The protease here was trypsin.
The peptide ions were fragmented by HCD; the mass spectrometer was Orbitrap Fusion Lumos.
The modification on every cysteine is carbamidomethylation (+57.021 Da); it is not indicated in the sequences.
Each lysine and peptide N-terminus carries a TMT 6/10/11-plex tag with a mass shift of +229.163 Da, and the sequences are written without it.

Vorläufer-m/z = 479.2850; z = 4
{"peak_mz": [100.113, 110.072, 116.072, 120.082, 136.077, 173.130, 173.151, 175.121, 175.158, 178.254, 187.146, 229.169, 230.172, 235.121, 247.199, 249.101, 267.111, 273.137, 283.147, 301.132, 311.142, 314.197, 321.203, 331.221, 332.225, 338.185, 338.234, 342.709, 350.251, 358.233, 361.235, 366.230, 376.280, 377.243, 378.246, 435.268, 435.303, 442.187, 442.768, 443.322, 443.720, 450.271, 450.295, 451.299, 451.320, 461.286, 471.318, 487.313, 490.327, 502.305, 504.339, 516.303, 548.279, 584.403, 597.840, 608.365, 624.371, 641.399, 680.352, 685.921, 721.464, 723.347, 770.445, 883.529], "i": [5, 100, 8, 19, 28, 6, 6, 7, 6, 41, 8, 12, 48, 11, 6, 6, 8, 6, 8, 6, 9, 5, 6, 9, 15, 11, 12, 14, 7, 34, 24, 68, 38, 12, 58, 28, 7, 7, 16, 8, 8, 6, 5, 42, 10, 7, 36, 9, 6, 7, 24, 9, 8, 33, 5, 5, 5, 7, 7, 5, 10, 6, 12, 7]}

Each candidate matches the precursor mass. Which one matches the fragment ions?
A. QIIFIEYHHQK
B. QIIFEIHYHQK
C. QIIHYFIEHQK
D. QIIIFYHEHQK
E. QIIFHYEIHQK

(C)
Looking at matched b and y ions, we get 7 for A, 7 for B, 13 for C, 8 for D and 9 for E.

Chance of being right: 99%
Fragment matches: {"110.072": "imm. H", "120.082": "imm. F", "136.077": "imm. Y", "230.172": "cleaved tag", "249.101": "internal EH-18", "267.111": "internal EH", "273.137": "internal HY-28", "283.147": "internal YF-28", "301.132": "internal HY", "311.142": "internal YF", "321.203": "y3^2", "358.233": "b1", "361.235": "b4^2", "376.280": "y1", "442.768": "b5^2", "443.322": "a2", "471.318": "b2", "487.313": "y2-17", "504.339": "y2", "516.303": "b6^2", "584.403": "b3", "624.371": "y3-17", "641.399": "y3", "721.464": "b4", "770.445": "y4", "883.529": "y5"}